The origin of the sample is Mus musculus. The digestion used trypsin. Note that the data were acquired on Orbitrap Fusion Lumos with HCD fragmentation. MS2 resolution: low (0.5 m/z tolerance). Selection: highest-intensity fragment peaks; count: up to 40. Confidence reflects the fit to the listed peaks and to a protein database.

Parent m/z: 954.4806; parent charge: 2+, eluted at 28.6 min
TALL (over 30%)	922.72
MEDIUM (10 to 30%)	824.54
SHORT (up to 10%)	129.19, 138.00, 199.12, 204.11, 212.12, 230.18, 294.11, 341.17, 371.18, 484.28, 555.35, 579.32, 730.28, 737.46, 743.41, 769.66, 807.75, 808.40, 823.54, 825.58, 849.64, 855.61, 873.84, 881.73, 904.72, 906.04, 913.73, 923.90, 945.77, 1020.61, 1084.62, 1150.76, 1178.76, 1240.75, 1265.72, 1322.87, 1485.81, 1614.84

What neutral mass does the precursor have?
It is 1906.947 Da, since (m/z − 1.00728) × 2 gives that value.

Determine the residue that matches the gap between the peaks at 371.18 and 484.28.
The observed gap, 113.10, agrees with the residue mass of leucine or isoleucine (L/I), 113.08.

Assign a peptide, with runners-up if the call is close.
PTGDLALRPGTVSGYEM[+15.9949]K, probability 0.99

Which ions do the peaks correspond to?
| m/z | ion |
|---|---|
| 129.19 | y1-H2O+ |
| 199.12 | b2+ |
| 294.11 | y2+ |
| 371.18 | b4+ |
| 484.28 | b5+ |
| 555.35 | b6+ |
| 730.28 | y6+ |
| 769.66 | y14++ |
| 824.54 | b8+ |
| 825.58 | b8+ isotope |
| 855.61 | y16++ |
| 904.72 | b9-NH3+ |
| 906.04 | y17++ |
| 1084.62 | y10+ |
| 1150.76 | a12+ |
| 1178.76 | b12+ |
| 1240.75 | y11+ |
| 1265.72 | b13+ |
| 1322.87 | b14+ |
| 1485.81 | b15+ |
| 1614.84 | b16+ |

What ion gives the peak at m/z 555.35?
The ion b6+ accounts for m/z 555.35: the first 6 residues (PTGDLA), charge 1+.